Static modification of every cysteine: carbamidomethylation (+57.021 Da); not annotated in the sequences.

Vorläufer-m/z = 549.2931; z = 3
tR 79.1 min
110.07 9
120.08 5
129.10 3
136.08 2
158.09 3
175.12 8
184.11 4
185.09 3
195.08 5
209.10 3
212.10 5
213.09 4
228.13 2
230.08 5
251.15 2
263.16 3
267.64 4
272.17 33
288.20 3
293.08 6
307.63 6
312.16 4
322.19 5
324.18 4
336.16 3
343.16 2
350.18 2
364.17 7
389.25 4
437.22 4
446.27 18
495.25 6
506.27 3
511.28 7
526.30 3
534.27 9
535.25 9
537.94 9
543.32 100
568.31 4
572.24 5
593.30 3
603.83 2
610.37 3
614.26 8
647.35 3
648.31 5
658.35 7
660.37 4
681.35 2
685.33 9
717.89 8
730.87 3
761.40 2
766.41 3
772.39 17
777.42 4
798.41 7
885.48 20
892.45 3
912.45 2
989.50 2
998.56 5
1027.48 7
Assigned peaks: 543.32 = y5; 272.17 = y5++; 885.48 = y8; 446.27 = y4; 772.39 = y7; 534.27 = int(PDLAH); 110.07 = H immonium; 175.12 = y1; 717.89 = y13++; 511.28 = y14+++; 658.35 = y6; 648.31 = b6; 230.08 = int(ND); 998.56 = y9; 195.08 = b2-NH3; 212.10 = b2; 322.19 = int(LAH); 184.11 = a2; 568.31 = y10++; 660.37 = y12++; 437.22 = int(DLAH); 213.09 = int(PD); 389.25 = y3; 209.10 = int(AH); 526.30 = y5-NH3; 263.16 = y5-H2O++; 766.41 = y14++; 158.09 = y1-NH3; 288.20 = y2; 647.35 = int(PDLAHI); 185.09 = int(PD-CO); 761.40 = b7; 228.13 = int(LN); 251.15 = int(HI); 603.83 = y11++; 343.16 = int(LND)
First choice: NPDLAHILNDPGTLR
Probability correct: 99%
Elemental formula: C71H116N22O23
Matched intensity: 71%
Backbone bonds with an ion: 14 of 14
Measured neutral mass: 1644.857 Da
Stretches of unproven order: none

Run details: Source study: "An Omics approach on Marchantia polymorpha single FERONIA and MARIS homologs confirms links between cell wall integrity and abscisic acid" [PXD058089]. The sample material stems from Marchantia polymorpha. The sample: run type: fraction series; material: thallus with rhizoids; pooled conditions: Tak-1, Tak-2, Mpfer-1, Mpmri-1; extract: strong cation exchange fractionation; fraction: SCX fraction 8. Digested with trypsin. Run on Q Exactive Plus, fragmented with HCD.